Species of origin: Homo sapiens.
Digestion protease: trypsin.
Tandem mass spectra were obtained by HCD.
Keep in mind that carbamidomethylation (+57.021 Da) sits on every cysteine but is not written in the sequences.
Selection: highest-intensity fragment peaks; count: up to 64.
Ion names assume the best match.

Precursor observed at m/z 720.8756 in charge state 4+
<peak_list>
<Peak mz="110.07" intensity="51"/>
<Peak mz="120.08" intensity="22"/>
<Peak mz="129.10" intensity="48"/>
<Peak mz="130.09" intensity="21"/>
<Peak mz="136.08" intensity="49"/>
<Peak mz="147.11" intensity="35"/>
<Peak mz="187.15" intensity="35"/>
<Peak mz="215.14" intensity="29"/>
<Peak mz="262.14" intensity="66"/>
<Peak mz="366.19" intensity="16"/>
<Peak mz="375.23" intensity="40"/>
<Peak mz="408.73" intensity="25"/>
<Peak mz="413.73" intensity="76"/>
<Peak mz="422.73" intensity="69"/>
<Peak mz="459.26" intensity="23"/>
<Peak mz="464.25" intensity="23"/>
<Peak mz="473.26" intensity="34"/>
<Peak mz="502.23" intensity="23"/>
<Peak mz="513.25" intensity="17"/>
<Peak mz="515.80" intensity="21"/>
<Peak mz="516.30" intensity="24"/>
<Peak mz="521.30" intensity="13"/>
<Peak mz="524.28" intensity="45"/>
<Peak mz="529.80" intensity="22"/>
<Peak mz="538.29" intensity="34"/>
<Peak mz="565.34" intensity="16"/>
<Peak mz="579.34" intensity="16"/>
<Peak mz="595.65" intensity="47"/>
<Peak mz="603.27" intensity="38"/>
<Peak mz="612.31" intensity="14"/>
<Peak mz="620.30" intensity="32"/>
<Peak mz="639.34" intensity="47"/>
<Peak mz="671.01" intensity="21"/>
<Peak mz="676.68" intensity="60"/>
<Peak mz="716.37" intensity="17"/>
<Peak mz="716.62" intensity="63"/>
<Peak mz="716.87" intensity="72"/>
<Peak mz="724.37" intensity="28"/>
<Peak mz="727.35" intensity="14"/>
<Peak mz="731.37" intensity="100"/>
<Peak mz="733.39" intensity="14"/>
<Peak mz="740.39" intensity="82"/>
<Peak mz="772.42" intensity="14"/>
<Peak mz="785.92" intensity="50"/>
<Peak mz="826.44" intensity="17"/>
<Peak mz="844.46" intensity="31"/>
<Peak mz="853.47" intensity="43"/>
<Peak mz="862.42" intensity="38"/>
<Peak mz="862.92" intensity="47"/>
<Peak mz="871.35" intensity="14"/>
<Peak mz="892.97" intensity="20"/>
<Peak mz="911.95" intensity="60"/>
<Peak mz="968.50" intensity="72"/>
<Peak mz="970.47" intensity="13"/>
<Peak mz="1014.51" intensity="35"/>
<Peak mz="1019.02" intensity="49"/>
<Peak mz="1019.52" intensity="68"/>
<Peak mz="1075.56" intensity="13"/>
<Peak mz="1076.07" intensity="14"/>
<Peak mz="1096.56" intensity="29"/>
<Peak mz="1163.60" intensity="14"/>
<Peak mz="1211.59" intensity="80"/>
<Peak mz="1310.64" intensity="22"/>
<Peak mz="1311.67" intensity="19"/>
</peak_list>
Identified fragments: 110.07 is Imm-H, 120.08 is Imm-F, 129.10 is y(1)-H2O, 130.09 is y(1)-NH3, 136.08 is Imm-Y, 147.11 is y(1), 187.15 is internal-LT-CO, 215.14 is internal-LT, 262.14 is y(2), 366.19 is b(6)++, 375.23 is y(3), 413.73 is b(7)-H2O++, 422.73 is b(7)++, 464.25 is b(8)-H2O++, 473.26 is b(8)++, 502.23 is b(4), 513.25 is internal-VFEH, 524.28 is b(13)+++, 529.80 is b(9)++, 538.29 is y(4), 595.65 is b(15)+++, 603.27 is b(5), 639.34 is y(5), 676.68 is b(17)+++, 716.37 is p-H2O++++, 716.62 is p-NH3++++, 716.87 is p-NH3++++ M+1, 724.37 is y(12)++, 731.37 is b(6), 740.39 is y(6), 785.92 is b(13)++, 826.44 is b(7)-H2O, 844.46 is b(7), 853.47 is y(7), 862.42 is y(14)++, 862.92 is y(14)++ M+1, 892.97 is b(15)++, 911.95 is y(15)++, 968.50 is y(8), 1014.51 is b(17)++, 1019.02 is y(17)++, 1019.52 is y(17)++ M+1, 1075.56 is y(18)++, 1096.56 is y(9), 1211.59 is y(10)
Proposed sequence: TDRETKLTLVFEHVDQDLTTYLDK (99%)
Share of listed intensity explained: 85%
Bonds covered: 19 of 23
Protein: Cyclin-dependent kinase 6 (CDK6, Q00534)
Residues: 88-111
Neutral mass: 2879.473 Da
Order taken from the database: T1-E4, F11-E12